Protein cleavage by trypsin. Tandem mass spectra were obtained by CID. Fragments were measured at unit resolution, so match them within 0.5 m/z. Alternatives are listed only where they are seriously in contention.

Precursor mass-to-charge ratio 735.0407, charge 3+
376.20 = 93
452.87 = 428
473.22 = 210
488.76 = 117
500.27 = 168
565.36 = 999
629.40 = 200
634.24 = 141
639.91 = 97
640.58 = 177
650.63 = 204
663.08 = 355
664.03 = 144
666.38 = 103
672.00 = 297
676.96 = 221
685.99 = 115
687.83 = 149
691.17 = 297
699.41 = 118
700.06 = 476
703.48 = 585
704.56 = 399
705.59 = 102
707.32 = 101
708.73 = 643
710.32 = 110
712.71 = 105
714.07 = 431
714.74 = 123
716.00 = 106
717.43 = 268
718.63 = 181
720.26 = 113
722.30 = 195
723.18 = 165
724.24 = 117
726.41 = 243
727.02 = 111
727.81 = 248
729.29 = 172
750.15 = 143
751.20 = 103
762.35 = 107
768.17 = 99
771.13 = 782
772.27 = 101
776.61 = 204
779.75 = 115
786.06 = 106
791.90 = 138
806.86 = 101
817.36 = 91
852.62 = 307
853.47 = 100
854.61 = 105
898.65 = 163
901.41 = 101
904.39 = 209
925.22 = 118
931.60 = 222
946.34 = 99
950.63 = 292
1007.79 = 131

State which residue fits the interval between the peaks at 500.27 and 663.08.
The match is tyrosine (Y): gap 162.81, residue mass 163.06.

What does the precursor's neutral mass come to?
Computed: 2202.100 Da. Method: (m/z − 1.00728) × 3.

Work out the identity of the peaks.
565.36 -> y9^2, 771.13 -> y13^2, 452.87 -> y6^2, 663.08 -> b5, 852.62 -> y14^2, 950.63 -> y16^2, 473.22 -> y2, 904.39 -> y6, 629.40 -> y10^2, 500.27 -> b4, 664.03 -> b5 M+1, 750.15 -> b6, 1007.79 -> y17^2, 946.34 -> b8, 376.20 -> y1

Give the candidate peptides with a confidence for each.
[+42.0106]-M[+15.9949]NPVYSPVQPGAPYGNPK[+229.1629]
Conf.: 99%

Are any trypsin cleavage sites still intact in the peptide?
No missed sites.

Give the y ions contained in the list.
y1, y2, y6, y9, y10, y13, y14, y16 and y17.

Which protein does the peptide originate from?
Protein FAM168A (Fam168a, Q8BGZ2), residues 1 to 18.